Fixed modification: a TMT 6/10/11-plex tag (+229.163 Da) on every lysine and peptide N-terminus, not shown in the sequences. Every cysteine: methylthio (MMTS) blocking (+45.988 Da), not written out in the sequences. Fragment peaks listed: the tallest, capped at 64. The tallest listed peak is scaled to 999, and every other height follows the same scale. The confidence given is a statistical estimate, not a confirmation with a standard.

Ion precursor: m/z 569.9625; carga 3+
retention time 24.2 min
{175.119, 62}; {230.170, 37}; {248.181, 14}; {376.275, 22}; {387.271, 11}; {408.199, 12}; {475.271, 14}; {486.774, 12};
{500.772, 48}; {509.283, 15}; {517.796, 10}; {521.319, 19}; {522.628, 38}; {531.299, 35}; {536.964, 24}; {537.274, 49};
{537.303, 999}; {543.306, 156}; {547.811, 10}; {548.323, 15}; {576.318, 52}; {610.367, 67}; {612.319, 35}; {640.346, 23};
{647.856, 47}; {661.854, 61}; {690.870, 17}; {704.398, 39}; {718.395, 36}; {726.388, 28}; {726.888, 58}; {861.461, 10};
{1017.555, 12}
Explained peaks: 175.119 y_1, 387.271 y_3, 475.271 b_3, 576.318 b_4, 500.772 b_8(2+), 610.367 y_6-H3PO4, 517.796 y_10-H3PO4(2+), 640.346 y_13-H3PO4(2+), 612.319 b_11-H3PO4(2+), 661.854 b_12-H3PO4(2+), 718.395 b_13-H3PO4(2+), 548.323 a_4, 537.303 p-H3PO4(3+), 230.170 tag ion
Call: TSGTPGNRPGS[+79.9663]VIR
ID confidence: 99%
Not ruled out: nothing close
Elemental formula: C65[13C]4H120N22[15N]O25P
Monoisotopic mass: 1706.8668 Da
Error: -0.7 ppm
Explained intensity: 70%
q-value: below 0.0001
Protein match: C-Jun-amino-terminal kinase-interacting protein 4 (Spag9, Q58A65)
Location: 1178-1191
Species: Mus musculus
Precursor neutral mass: 1706.866 Da
Residues whose order the peaks leave open: T1-G3, P5-R8, P9-S11, V12-I13

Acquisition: The sample material stems from Mus musculus. The sample: strain: C57BL/6J; material: quadriceps muscle; extract: TiO2 phosphopeptide enrichment (acetyl-lysine flow-through); sex: female; mixed groups: young, aged, aged + Corylin, pooled reference. For digestion, trypsin was used. MS/MS acquired on Orbitrap Fusion Lumos.